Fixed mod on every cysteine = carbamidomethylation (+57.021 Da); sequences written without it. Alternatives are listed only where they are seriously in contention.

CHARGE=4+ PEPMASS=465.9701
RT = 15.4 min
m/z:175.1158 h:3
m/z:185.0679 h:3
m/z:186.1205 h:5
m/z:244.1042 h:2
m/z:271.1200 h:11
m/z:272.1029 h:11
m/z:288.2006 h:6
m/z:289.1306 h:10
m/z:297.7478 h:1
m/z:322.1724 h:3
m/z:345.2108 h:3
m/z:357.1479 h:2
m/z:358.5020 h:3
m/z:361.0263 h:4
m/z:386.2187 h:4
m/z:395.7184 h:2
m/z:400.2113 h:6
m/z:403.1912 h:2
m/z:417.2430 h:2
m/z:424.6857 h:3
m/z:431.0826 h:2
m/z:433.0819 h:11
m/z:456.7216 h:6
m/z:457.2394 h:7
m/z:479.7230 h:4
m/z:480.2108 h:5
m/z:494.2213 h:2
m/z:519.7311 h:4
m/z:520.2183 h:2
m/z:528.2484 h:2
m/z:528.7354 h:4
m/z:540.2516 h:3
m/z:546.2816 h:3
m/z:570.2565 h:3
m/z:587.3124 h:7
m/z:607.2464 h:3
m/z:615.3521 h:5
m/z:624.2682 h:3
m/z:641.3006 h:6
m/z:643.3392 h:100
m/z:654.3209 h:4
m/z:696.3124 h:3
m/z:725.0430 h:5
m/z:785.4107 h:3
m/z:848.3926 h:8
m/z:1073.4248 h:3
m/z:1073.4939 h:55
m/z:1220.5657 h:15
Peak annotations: y9 = 1073.4939, y10 = 1220.5657, y7 = 848.3926, b6 = 641.3006, a2 = 186.1205, y8-NH3^2+ = 480.2108, y9-NH3^2+ = 528.7354, b6-NH3 = 624.2682, y9^3+ = 358.5020, b5 = 570.2565, y1 = 175.1158, NNQ internal = 357.1479
ID: NVNNQAFPQGHNHNNR
Est. probability: 0.90
Alternatives: none
Modified residues: none
Elemental formula: C76H113N31O25
Precursor mass error: -0.6 ppm
Backbone bonds with an ion: 5 of 15
Neutral mass: 1859.851 Da

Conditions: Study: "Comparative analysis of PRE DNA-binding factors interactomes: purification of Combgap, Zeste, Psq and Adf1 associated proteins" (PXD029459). The sample derives from Drosophila melanogaster. The sample: strain: S2 cells; material: nuclear extract; extract: immunoprecipitation eluate. Proteolysis was carried out with trypsin. Instrument = Orbitrap Fusion Lumos.